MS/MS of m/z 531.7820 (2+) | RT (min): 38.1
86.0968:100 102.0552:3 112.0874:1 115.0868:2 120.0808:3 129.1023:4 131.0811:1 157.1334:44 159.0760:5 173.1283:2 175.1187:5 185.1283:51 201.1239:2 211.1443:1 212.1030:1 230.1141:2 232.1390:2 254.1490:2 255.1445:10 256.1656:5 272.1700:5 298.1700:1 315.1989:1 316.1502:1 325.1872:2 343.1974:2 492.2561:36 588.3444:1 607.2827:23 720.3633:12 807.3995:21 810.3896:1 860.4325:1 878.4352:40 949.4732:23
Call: IAASLDGYPR
Estimated confidence: 0.99
PTMs: none
Formula: C47H75N13O15
Calculated mass: 1061.5506 Da
Precursor mass error: -1.0 ppm
Cleavages seen: 8 of 9
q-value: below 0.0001
Measured neutral mass: 1061.549 Da
Order not fixed by the main ion series: G7-Y8
What each peak is: 86.0968 (immonium L/I), 185.1283 (b2), 157.1334 (a2), 878.4352 (y8), 492.2561 (y4), 607.2827 (y5), 949.4732 (y9), 807.3995 (y7), 720.3633 (y6), 255.1445 (y2-NH3), 175.1187 (y1), 272.1700 (y2), 256.1656 (b3), 159.0760 (int AS), 325.1872 (b4-H2O), 343.1974 (b4), 173.1283 (int SL-CO), 230.1141 (int AAS), 201.1239 (int SL), 860.4325 (y8-H2O), 131.0811 (int AS-CO), 212.1030 (int AAS-H2O), 112.0874 (immonium R-NH3), 316.1502 (int SLD)

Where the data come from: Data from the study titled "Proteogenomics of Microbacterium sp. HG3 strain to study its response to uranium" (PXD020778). The sample was sourced from Microbacterium sp. Sample conditions: strain: HG3. The proteins underwent trypsin digestion. Instrument used: Q Exactive HF.